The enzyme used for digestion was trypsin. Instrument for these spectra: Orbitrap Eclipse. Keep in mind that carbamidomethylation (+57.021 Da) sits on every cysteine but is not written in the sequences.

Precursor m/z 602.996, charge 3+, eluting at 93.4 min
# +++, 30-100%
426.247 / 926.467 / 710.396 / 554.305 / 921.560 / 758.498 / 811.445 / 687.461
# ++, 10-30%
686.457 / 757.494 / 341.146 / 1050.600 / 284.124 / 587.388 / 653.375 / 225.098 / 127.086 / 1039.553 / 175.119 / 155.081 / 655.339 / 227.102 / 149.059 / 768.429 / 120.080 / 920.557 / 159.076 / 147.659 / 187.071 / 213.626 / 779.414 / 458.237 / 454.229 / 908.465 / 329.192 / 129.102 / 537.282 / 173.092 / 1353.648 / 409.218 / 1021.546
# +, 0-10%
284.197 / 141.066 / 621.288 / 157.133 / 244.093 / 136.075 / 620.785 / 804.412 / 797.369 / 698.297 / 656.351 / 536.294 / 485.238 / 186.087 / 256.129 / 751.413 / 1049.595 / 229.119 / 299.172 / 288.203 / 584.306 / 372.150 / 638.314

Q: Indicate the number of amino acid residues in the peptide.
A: Length: 18 residues.

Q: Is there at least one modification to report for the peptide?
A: No, there is none to report.

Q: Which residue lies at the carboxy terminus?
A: Arginine [R].

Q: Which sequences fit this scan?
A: GEGQLVAIIDTGVQPGPR - 99%

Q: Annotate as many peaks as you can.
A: 426.247 is y4, 926.467 is y9, 710.396 is y7, 554.305 is y5, 811.445 is y8, 653.375 is y6, 127.086 is int(PG-28), 1039.553 is y10, 175.119 is y1, 155.081 is int(PG), 655.339 is b7, 768.429 is b8, 159.076 is a2, 187.071 is b2, 213.626 is y4^2, 908.465 is y9-18, 329.192 is y3, 537.282 is y5-17, 409.218 is y4-17, 1021.546 is y10-18, 284.197 is int(LVA), 244.093 is b3, 485.238 is b5, 186.087 is int(GQ), 229.119 is int(ID), 299.172 is int(GQL), 584.306 is b6, 372.150 is b4, 638.314 is b7-17

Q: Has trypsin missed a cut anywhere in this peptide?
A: Missed sites: 0.